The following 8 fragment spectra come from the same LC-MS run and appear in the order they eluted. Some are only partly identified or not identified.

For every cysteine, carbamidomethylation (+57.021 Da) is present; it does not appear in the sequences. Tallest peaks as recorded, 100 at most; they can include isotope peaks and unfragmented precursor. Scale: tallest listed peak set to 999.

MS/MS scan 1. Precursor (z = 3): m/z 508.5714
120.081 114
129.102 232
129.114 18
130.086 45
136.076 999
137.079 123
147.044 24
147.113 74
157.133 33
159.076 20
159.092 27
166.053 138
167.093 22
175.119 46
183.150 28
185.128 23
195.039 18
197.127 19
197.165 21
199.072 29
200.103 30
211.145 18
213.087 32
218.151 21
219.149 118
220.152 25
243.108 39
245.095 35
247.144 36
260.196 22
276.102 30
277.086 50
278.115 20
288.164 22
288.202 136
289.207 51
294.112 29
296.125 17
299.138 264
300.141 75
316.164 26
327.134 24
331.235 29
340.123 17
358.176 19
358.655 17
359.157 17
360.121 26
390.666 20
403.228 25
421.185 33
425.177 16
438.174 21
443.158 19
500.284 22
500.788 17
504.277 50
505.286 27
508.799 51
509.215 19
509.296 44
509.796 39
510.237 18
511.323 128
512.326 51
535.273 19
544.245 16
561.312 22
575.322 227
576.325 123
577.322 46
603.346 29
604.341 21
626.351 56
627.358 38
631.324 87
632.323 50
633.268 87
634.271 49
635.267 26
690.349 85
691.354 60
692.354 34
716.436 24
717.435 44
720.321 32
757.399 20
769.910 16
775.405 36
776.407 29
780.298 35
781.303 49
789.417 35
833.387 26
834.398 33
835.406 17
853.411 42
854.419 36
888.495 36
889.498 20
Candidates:
1) MRTEDM[Oxidation]LPICNK | 90%
Ion assignments: y1-H2O at 129.102; immonium R at 129.114; y1-NH3 at 130.086; y1 at 147.113; y5++ at 316.164; y3 at 421.185; y5 at 631.324; y5 13C at 632.323; b5 at 633.268; b5 13C at 634.271; b6 at 780.298

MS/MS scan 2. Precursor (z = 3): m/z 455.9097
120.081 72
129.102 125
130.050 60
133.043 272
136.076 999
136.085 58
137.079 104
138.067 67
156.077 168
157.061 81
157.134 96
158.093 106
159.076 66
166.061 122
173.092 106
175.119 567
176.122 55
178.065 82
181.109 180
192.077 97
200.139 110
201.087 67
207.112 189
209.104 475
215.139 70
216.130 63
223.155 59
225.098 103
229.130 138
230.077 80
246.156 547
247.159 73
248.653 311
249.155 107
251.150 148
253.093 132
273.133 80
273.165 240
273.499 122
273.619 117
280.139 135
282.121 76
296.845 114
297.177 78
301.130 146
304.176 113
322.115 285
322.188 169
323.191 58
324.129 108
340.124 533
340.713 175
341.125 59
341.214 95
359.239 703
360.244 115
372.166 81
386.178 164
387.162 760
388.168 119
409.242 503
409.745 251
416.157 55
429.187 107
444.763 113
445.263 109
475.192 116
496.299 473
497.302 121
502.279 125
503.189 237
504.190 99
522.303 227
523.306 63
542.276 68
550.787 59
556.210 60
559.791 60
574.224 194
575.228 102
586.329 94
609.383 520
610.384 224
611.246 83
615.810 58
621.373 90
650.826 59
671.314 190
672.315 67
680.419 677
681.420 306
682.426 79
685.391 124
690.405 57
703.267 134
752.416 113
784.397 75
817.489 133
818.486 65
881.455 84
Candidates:
1) IENKEMVIYAR | 95%
Ion assignments: immonium Y at 136.076; immonium Y 13C at 137.079; y1-NH3 at 158.093; y1 at 175.119; y1 13C at 176.122; a2 at 215.139; y2-NH3 at 229.130; y2 at 246.156; y2 13C at 247.159; y4 at 522.303; y4 13C at 523.306; y5 at 621.373; y6 at 752.416; y7 at 881.455

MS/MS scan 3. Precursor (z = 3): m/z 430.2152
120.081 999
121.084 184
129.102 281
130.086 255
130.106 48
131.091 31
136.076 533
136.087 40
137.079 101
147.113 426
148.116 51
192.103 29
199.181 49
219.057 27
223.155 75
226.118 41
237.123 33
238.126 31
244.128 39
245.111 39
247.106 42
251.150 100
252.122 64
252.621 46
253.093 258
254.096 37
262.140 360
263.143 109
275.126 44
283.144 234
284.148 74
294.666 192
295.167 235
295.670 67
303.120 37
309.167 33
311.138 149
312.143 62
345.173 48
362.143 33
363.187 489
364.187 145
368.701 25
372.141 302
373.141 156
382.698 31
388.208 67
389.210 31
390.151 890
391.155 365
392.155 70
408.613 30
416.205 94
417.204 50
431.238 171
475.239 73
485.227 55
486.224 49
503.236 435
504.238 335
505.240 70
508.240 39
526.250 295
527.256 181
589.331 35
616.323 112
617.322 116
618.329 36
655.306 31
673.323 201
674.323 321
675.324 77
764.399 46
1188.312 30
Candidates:
1) DHHLIFYTDK | 99%
Ion assignments: immonium F at 120.081; immonium F 13C at 121.084; y1-H2O at 129.102; y1-NH3 at 130.086; y1-H2O 13C at 130.106; y1-NH3 13C at 131.091; immonium Y at 136.076; immonium Y 13C at 137.079; y1 at 147.113; y1 13C at 148.116; int. HL-CO at 223.155; y2-H2O at 244.128; y2-NH3 at 245.111; int. HL at 251.150; b4++ at 252.122; b4++ 13C at 252.621; b2 at 253.093; b2 13C at 254.096; y2 at 262.140; y2 13C at 263.143; int. HH at 275.126; int. FY-CO at 283.144; int. FY-CO 13C at 284.148; int. FY at 311.138; int. FY 13C at 312.143; y3-H2O at 345.173; y3 at 363.187; y3 13C at 364.187; b3-H2O at 372.141; b3-H2O 13C at 373.141; int. HHL at 388.208; int. HHL 13C at 389.210; b3 at 390.151; b3 13C at 391.155; b3 13C2 at 392.155; a4 at 475.239; b4-H2O at 485.227; b4 at 503.236; y4-H2O at 508.240; y4 at 526.250; y4 13C at 527.256; b5 at 616.323; y5-H2O at 655.306; y5 at 673.323

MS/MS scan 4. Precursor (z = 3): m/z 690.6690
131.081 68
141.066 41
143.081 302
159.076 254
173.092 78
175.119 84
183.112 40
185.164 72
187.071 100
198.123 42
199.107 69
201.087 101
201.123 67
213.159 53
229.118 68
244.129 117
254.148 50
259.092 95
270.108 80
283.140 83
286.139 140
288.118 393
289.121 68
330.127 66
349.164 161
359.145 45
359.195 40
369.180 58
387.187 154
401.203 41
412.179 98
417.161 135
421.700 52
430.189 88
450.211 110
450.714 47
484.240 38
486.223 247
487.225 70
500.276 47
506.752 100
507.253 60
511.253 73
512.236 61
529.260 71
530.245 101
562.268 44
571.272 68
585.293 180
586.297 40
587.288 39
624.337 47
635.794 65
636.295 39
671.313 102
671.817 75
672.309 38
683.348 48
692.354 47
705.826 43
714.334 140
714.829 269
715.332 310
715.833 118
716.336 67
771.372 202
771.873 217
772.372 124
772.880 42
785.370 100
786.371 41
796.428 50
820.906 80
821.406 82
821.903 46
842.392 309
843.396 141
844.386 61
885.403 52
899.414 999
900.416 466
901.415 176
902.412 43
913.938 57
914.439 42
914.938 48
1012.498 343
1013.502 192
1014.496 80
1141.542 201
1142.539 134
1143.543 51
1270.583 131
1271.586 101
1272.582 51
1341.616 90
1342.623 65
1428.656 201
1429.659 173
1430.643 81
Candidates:
1) AATGEIISAEELGGAEVHCR | 90%
Ion assignments: b2 at 143.081; y1 at 175.119; b3 at 244.129; b4-H2O at 283.140; y4++ at 286.139; b5-H2O at 412.179; b5 at 430.189; y4 at 571.272; y6 at 771.372; y6 13C at 772.372; b9-H2O at 796.428; y15++ at 820.906; y15++ 13C at 821.406; y15++ 13C2 at 821.903; y8 at 885.403; y17++ at 913.938; y17++ 13C at 914.439; y17++ 13C2 at 914.938

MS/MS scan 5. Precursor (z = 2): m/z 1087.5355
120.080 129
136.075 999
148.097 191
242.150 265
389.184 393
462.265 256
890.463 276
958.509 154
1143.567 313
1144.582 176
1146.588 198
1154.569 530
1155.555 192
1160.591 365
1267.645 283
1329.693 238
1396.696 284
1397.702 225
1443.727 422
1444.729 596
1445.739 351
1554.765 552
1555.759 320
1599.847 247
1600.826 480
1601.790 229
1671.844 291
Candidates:
1) AAYSNLGTEITYAELDSLSR | 90%
Ion assignments: immonium Y at 136.075; y4 at 462.265; y8 at 890.463; y10 at 1154.569; y11 at 1267.645; y12 at 1396.696; y12 13C at 1397.702; y14 at 1554.765; y14 13C at 1555.759

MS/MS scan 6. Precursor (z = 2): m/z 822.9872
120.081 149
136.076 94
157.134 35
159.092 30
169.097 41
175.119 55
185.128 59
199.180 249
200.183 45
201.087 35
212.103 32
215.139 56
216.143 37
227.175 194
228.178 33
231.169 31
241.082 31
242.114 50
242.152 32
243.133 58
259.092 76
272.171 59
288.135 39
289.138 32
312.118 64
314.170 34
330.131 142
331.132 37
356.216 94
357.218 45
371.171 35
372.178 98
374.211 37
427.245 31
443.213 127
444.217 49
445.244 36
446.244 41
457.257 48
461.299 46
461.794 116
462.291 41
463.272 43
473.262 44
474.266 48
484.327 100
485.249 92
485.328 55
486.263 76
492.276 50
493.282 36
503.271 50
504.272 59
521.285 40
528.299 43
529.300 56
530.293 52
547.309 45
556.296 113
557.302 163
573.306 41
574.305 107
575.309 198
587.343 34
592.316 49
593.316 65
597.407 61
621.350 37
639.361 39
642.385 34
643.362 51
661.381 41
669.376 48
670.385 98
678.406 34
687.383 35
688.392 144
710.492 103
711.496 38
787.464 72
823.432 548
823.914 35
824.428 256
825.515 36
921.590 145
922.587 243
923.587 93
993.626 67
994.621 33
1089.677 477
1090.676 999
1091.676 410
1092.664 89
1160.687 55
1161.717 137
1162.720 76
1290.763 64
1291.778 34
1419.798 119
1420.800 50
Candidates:
1) IIEEAPAPNLLPVLR | 99%
Ion assignments: y1 at 175.119; a2 at 199.180; a2 13C at 200.183; b2 at 227.175; b2 13C at 228.178; int. EEA-H2O at 312.118; int. EEA at 330.131; int. EEA 13C at 331.132; b3 at 356.216; b3 13C at 357.218; int. IEE at 372.178; int. IEEA at 443.213; int. IEEA 13C at 444.217; y8++ at 461.299; y4 at 484.327; y4 13C at 485.328; a5 at 528.299; b5 at 556.296; y5 at 597.407; y6 at 710.492; y6 13C at 711.496; y8 at 921.590; y10 at 1089.677

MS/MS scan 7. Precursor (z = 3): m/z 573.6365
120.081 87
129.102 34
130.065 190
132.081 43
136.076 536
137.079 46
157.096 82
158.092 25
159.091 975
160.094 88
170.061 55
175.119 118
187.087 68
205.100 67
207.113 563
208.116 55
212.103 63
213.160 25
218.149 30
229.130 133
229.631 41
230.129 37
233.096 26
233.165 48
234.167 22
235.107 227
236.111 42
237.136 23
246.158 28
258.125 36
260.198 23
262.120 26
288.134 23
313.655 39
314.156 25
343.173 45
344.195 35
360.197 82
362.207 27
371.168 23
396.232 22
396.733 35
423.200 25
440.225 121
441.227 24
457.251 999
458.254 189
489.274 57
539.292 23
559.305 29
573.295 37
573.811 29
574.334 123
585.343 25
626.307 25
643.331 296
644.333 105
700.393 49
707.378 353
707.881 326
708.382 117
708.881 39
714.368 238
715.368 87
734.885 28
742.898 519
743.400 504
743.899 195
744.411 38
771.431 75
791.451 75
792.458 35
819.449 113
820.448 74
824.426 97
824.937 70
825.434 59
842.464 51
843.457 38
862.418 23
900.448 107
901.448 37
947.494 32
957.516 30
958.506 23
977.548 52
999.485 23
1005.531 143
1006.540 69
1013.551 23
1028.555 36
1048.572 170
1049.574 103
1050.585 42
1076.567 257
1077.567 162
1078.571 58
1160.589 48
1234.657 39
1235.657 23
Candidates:
1) AYAPRFLWAWPNAR | 50%
2) AYAPRFIWAWPNAR | 50%
Ion assignments (first sequence): immonium F at 120.081; immonium Y at 136.076; immonium Y 13C at 137.079; y1-NH3 at 158.092; immonium W at 159.091; immonium W 13C at 160.094; y1 at 175.119; a2 at 207.113; a2 13C at 208.116; int. PN at 212.103; y4++ at 229.130; y4++ 13C at 229.631; int. WA-CO at 230.129; b2 at 235.107; b2 13C at 236.111; y2 at 246.158; int. WA at 258.125; b3-H2O at 288.134; y5-NH3++ at 313.655; y5-NH3++ 13C at 314.156; y3-NH3 at 343.173; y3 at 360.197; y4-NH3 at 440.225; y4-NH3 13C at 441.227; y4 at 457.251; y4 13C at 458.254; b5 at 559.305; y5-NH3 at 626.307; y5 at 643.331; y5 13C at 644.333; int. PRFLW at 700.393; y11++ at 707.378; y11++ 13C at 707.881; y11++ 13C2 at 708.382; y11++ 13C3 at 708.881; y6 at 714.368; y6 13C at 715.368; y12++ at 742.898; y12++ 13C at 743.400; y12++ 13C2 at 743.899; int. PRFLWA at 771.431; a7 at 791.451; a7 13C at 792.458; b7 at 819.449; b7 13C at 820.448; y13++ at 824.426; y7 at 900.448; y7 13C at 901.448; b8 at 1005.531; b8 13C at 1006.540; a9 at 1048.572; a9 13C at 1049.574; a9 13C2 at 1050.585; b9 at 1076.567; b9 13C at 1077.567; b9 13C2 at 1078.571; y9 at 1160.589

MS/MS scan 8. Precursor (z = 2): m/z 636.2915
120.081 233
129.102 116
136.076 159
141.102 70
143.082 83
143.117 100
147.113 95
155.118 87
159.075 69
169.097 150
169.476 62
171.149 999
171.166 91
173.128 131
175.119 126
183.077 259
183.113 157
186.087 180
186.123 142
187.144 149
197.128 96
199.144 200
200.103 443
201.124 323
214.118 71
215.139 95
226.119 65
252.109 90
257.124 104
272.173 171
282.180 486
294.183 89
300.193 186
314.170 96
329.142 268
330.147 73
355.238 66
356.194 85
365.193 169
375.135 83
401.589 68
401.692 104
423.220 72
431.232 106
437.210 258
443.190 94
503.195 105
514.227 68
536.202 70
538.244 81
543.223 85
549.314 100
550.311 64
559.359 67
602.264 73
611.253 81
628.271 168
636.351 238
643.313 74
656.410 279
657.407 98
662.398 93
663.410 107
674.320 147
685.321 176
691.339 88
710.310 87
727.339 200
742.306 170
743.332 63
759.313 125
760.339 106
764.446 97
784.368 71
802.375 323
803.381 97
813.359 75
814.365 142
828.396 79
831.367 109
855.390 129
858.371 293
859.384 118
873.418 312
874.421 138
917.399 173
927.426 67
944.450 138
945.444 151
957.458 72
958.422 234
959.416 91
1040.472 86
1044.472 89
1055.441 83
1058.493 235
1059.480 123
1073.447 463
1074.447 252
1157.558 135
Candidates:
1) VVDGSEFDEFK | 99%
Ion assignments: immonium F at 120.081; y1-H2O at 129.102; y1 at 147.113; a2 at 171.149; b2 at 199.144; y2 at 294.183; b3 at 314.170; y3 at 423.220; y4 at 538.244; y5 at 685.321; y6 at 814.365; b8-H2O at 831.367; y8 at 958.422; y9-H2O at 1055.441; y9 at 1073.447; y9 13C at 1074.447

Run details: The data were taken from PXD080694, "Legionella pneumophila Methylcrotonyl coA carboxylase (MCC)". Organisms in this study: Legionella pneumophila subsp. pneumophila and Legionella pneumophila subsp. pneumophila str. Philadelphia 1. Endogenous methylcrotonyl-CoA carboxylase from Legionella pneumophila was purified by affinity chromatography and resolved by SDS-PAGE. Excised gel bands were analysed by mass spectrometry to confirm the protein components identified in the cryo-EM structure. Recorded for this sample: strain: Philadelphia 1 (ATCC 33152); extract: StrepXT affinity purification, SDS-PAGE gel band. The proteins were cleaved with trypsin. The spectra were recorded on Orbitrap Exploris 240.